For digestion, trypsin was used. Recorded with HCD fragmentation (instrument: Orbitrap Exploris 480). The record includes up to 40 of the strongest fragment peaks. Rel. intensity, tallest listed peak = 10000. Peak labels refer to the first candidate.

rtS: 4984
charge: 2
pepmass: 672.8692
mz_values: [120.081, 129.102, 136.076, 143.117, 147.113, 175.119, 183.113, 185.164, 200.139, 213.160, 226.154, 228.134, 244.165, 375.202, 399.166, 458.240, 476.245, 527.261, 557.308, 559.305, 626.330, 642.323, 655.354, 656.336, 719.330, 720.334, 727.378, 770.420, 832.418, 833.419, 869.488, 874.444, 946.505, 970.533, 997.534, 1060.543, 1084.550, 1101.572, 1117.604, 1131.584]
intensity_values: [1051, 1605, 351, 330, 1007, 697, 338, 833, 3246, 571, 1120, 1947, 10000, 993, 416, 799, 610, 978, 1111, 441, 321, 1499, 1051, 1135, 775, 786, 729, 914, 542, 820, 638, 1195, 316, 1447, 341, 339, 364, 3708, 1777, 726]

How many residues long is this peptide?
11 residues in total.

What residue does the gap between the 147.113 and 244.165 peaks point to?
A gap of 97.052 fits proline (P), residue mass 97.053.

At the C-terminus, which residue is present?
Lysine, symbol K.

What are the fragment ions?
120.081 immonium F; 129.102 y1-H2O; 147.113 y1; 200.139 a2; 226.154 y2-H2O; 228.134 b2; 244.165 y2; 375.202 b3; 399.166 internal PWD; 458.240 b4-H2O; 476.245 b4; 527.261 y4-H2O; 557.308 b5-H2O; 559.305 y9²⁺; 642.323 y5; 770.420 y6; 869.488 y7; 970.533 y8; 1084.550 b9-NH3; 1101.572 b9; 1117.604 y9

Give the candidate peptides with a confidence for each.
NLFTVKPWDPK
Confidence: firm

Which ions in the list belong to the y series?
y1, y2, y5, y6, y7, y8 and y9.

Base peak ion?
The identity of the m/z 244.165 peak is y2: the last 2 residues (PK), charge 1+.